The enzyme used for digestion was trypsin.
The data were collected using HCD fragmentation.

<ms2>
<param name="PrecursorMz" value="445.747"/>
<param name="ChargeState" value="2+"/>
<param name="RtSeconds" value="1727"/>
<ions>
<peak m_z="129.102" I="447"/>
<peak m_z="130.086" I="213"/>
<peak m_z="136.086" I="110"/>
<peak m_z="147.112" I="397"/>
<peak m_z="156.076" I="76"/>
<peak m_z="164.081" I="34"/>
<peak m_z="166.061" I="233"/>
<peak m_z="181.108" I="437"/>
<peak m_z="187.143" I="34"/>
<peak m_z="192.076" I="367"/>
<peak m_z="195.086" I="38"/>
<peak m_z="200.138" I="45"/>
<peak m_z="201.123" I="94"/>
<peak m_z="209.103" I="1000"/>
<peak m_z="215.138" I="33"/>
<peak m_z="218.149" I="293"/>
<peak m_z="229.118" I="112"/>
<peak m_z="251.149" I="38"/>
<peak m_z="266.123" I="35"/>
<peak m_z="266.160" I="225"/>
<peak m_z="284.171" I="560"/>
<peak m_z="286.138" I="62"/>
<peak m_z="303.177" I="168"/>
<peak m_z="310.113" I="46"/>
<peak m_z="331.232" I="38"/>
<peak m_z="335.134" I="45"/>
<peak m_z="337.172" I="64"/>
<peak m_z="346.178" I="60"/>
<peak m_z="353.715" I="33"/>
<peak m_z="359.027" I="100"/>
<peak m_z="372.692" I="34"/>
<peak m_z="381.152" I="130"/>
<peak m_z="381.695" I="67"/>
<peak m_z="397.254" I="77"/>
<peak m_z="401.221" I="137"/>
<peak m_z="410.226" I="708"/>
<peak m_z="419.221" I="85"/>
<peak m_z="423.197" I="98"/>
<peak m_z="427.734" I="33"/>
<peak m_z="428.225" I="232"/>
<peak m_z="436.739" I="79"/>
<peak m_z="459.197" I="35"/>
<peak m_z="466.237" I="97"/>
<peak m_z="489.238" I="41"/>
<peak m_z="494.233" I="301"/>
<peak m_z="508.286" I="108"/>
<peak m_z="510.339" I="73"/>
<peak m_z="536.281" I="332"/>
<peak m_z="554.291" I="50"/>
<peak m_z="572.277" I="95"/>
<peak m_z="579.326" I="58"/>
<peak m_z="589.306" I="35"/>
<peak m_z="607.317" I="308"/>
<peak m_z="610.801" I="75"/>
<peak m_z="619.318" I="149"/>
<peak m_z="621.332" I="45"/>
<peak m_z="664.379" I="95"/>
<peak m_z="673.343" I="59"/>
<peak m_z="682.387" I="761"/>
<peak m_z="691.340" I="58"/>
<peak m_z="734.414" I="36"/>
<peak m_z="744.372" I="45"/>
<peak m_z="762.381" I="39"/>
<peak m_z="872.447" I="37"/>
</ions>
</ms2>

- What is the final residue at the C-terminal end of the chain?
  K, lysine.

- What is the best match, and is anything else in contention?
  AHGDIIHK (confident)

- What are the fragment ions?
  129.102: y(1)-H2O, 130.086: y(1)-NH3, 147.112: y(1), 181.108: a(2), 195.086: internal HG, 201.123: internal DI-CO, 209.103: b(2), 229.118: internal DI, 251.149: internal IH, 266.123: b(3), 266.160: y(2)-H2O, 284.171: y(2), 286.138: internal GDI, 310.113: internal HGD, 372.692: b(7)++, 381.152: b(4), 397.254: y(3), 401.221: y(7)-H2O++, 410.226: y(7)++, 423.197: internal HGDI, 436.739: prec-H2O++, 466.237: a(5), 494.233: b(5), 510.339: y(4), 579.326: a(6), 589.306: b(6)-H2O, 607.317: b(6), 664.379: y(6)-H2O, 682.387: y(6), 744.372: b(7)